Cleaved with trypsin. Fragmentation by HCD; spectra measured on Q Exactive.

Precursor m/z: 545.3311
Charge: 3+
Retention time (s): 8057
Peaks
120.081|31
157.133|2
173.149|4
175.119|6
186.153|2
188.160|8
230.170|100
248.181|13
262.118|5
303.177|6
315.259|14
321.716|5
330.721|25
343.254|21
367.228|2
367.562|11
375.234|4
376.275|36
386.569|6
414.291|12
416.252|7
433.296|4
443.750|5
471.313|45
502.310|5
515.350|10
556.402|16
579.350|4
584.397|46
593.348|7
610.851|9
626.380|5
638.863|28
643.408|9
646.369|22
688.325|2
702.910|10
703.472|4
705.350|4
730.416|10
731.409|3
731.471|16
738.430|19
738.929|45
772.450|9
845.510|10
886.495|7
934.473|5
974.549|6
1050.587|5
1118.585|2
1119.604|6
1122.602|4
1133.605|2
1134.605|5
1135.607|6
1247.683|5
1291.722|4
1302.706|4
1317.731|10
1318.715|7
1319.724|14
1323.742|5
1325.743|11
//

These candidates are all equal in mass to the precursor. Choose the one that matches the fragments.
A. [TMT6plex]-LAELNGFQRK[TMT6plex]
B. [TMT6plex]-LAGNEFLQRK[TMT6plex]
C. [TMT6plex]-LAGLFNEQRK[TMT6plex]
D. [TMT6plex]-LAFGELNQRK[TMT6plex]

Answer: C
Matched b and y ion counts: 8 for A, 9 for B, 13 for C and 8 for D.

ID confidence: 0.99
What each peak is: 230.170 [tag ion], 584.397 [b4], 471.313 [b3], 376.275 [y1], 120.081 [imm F], 330.721 [y3²⁺], 646.369 [y9²⁺], 343.254 [b1], 556.402 [a4], 731.471 [b5], 315.259 [a1], 414.291 [b2], 515.350 [y2-NH3], 845.510 [b6], 643.408 [y3-NH3], 772.450 [y4-NH3], 610.851 [y8²⁺], 886.495 [y5-NH3], 974.549 [b7], 262.118 [internal FN], 443.750 [y5-NH3²⁺], 1050.587 [y6], 703.472 [a5], 1291.722 [y9]